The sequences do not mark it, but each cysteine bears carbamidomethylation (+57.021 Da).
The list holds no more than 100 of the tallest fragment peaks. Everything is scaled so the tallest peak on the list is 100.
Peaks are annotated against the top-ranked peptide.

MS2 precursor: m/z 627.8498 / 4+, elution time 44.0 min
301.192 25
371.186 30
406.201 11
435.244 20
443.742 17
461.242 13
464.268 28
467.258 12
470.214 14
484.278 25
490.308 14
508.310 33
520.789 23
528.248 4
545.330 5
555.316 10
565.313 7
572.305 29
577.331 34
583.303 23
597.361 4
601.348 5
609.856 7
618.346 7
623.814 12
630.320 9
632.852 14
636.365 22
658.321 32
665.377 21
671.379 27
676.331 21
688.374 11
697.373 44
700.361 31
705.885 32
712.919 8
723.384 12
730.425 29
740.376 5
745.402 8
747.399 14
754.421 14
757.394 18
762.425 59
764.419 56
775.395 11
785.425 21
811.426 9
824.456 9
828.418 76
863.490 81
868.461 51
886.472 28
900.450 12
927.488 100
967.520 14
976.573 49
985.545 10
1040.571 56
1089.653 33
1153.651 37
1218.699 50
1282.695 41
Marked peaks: {"406.20": "y6-NH3^2", "435.24": "y3", "461.24": "internal-PSIY", "484.28": "internal-LQEL", "490.31": "b5-H2O", "508.31": "b5", "520.79": "y8^2", "545.33": "y9-CH4SO^2", "572.31": "y4", "577.33": "y9^2", "632.85": "y10-H2O^2", "671.38": "b6", "676.33": "internal-PSIYNT", "697.37": "y11-NH3^2", "700.36": "y5", "705.89": "y11^2", "730.43": "y12-CH4SO^2", "762.43": "y12^2", "764.42": "y6-CH4SO", "785.43": "b7", "828.42": "y6", "863.49": "y7-CH4SO", "868.46": "b8-H2O", "886.47": "b8", "927.49": "y7", "967.52": "b9-H2O", "976.57": "y8-CH4SO", "985.55": "b9", "1040.57": "y8", "1089.65": "y9-CH4SO", "1153.65": "y9", "1218.70": "y10-CH4SO", "1282.70": "y10"}
Likeliest peptide: PIPSIYNTVLQELIVQQHLM[+15.9949]R
Confidence: very likely, 95%
PTMs: oxidation on M20
Molecular formula: C113H186N30O32S
Calculated mass: 2507.3570 Da
Error: +5.2 ppm
Measured neutral mass: 2507.370 Da
Order taken from the database: P1-I5, L19-R21

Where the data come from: The biological material was derived from Arabidopsis thaliana. Recorded for this sample: strain: Col-0; time: 2.5 weeks growth; medium: soil, 16 hour photoperiod. The protease here was trypsin. Tandem mass spectra were obtained on Q Exactive.